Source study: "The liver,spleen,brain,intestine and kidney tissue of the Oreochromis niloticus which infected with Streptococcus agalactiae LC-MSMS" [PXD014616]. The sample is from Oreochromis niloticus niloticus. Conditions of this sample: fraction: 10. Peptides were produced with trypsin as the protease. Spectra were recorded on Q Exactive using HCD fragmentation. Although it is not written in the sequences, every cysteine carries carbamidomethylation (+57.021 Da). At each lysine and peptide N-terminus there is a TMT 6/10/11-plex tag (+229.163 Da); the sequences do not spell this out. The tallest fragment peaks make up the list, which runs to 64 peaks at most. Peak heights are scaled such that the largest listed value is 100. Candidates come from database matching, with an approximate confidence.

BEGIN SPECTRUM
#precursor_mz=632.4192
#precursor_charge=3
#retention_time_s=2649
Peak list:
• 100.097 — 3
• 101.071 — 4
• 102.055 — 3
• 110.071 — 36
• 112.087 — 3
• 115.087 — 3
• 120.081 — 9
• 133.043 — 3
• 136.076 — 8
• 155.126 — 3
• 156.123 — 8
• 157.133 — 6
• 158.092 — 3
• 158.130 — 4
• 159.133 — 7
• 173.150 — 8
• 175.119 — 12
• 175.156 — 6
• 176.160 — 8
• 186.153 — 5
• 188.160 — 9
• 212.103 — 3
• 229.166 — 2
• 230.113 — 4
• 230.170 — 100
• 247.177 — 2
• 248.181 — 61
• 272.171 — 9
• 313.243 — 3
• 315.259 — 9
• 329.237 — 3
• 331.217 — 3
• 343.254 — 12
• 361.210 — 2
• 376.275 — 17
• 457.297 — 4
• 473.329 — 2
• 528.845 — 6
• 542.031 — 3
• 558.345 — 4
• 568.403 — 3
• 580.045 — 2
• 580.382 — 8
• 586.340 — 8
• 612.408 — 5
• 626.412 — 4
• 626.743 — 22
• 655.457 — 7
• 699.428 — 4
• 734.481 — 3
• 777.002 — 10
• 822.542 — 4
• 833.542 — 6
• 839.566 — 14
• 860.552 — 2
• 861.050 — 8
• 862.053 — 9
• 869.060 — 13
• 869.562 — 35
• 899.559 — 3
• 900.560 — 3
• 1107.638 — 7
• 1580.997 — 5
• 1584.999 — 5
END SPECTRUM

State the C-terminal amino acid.
R (arginine).

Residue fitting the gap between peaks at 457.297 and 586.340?
The spacing comes out at 129.043. That corresponds to glutamate (E), residue mass 129.043.

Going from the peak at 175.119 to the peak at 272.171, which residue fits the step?
That is a gap of 97.052, so it matches proline (P) (residue mass 97.053).

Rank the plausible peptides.
INELKPLKPR (prob. 0.99)

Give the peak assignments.
230.170 intact tag | 626.743 precursor-17(3+) | 839.566 y5 | 175.119 y1 | 343.254 b1 | 777.002 y9(2+) | 315.259 a1 | 272.171 y2 | 586.340 b3 | 655.457 y7(2+) | 528.845 b5(2+) | 612.408 y3-17 | 457.297 b2 | 699.428 b4 | 822.542 y5-17 | 626.412 precursor-18(3+) | 558.345 a3 | 112.087 imm R-17 | 158.092 y1-17 | 102.055 imm E | 568.403 int LKP

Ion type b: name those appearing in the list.
b1, b2, b3, b4 and b5.

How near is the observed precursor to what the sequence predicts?
Calculated m/z 632.4185 implies an error of +1.1 ppm.

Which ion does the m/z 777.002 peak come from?
At m/z 777.002 the ion is y9(2+), which denotes the last 9 residues (NELKPLKPR), charge 2+.

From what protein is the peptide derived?
Neutral alpha-glucosidase AB (GANAB, I3JCS3), residues 96 to 105.